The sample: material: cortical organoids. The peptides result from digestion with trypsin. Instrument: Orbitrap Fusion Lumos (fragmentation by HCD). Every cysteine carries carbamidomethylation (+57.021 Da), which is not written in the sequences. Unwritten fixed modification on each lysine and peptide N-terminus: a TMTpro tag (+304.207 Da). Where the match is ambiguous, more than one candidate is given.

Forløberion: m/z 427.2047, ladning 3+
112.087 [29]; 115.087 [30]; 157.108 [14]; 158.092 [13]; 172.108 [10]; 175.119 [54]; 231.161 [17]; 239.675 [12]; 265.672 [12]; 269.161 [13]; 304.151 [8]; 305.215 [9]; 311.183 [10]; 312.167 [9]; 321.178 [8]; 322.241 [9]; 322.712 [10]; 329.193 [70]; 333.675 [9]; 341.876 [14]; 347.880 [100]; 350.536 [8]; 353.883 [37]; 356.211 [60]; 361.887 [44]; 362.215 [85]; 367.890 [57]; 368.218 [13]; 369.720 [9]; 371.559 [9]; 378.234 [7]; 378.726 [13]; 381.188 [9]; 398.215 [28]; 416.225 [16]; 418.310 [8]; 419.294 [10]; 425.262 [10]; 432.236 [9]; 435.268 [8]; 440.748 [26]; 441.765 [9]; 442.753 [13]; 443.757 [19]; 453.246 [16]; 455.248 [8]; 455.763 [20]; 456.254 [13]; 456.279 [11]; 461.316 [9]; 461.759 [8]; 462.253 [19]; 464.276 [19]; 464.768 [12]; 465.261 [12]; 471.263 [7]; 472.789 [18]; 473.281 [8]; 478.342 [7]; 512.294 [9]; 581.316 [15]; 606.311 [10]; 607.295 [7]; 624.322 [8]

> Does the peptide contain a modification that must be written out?
Yes, the peptide is modified: phosphorylation on S2 and phosphorylation on S4.

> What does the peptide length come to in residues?
7 residues.

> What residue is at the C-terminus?
Arginine (R)

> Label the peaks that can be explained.
y1 +R at 175.119; y3 +PG at 329.193; b1 +R at 461.316; b1²⁺ at 231.161; y1-H2O at 157.108; y1-NH3 at 158.092; y3-H2O at 311.183; y3-NH3 at 312.167; y4-H3PO4 at 398.215; b2-H3PO4²⁺ at 265.672; immonium R-NH3 at 112.087; tag ion at 305.215

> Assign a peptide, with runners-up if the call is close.
RS[Phospho]RS[Phospho]PGR - 0.99

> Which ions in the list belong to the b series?
b1.

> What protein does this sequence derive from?
Probable RNA-binding protein 23 (RBM23, Q86U06), residues 90 to 96 (shared; other genes: 2).